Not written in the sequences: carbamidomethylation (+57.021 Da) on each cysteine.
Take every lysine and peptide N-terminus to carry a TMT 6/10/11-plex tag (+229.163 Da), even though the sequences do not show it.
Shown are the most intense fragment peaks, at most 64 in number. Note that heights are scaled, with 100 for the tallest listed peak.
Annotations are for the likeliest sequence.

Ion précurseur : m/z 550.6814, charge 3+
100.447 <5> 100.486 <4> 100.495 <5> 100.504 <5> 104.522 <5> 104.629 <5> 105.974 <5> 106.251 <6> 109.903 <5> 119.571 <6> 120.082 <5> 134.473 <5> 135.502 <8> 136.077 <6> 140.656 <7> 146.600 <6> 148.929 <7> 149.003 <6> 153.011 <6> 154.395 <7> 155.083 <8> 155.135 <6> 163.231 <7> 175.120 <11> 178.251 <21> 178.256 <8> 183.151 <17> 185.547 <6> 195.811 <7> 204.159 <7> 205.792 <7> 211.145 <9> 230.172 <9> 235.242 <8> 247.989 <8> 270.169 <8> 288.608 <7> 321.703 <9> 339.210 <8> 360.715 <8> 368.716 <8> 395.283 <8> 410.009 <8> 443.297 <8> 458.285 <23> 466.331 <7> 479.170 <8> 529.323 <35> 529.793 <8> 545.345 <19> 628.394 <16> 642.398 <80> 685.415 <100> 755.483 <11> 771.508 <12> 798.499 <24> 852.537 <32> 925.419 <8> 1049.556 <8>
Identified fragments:
internal PG 155.083
y1 175.120
internal LP-28 183.151
internal LP 211.145
tag ion 230.172
y6^2+ 321.703
b2 458.285
b3 529.323
y5 545.345
b4 628.394
y6 642.398
b5 685.415
y7 755.483
b6 798.499
y8 852.537
ID: LDAVGLPLPGVTLR
Match probability: 99%
Modified residues: only the fixed ones
Elemental formula: C73[13C]4H133N18[15N]O20
Intensity explained: 56%
Bonds covered: 9 of 13
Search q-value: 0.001
Protein match: 2-succinylbenzoate--CoA ligase (menE, B8FTZ1)
Taxon: Desulfitobacterium hafniense
Precursor neutral mass: 1649.022 Da
Order taken from the database: L1-D2, G10-L13

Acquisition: The sample analysed here came from Desulfitobacterium hafniense DCB-2. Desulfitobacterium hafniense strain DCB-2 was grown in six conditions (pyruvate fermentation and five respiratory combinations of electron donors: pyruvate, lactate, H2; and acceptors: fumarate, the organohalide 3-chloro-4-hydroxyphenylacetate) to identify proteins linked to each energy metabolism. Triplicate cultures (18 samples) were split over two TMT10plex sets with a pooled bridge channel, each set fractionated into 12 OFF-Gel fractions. Recorded for this sample: strain: DCB-2; material: cells; extract: OFF-Gel peptide fraction; fraction: 04. The digest was prepared with trypsin. MS/MS on Orbitrap Fusion Lumos, fragmentation by HCD.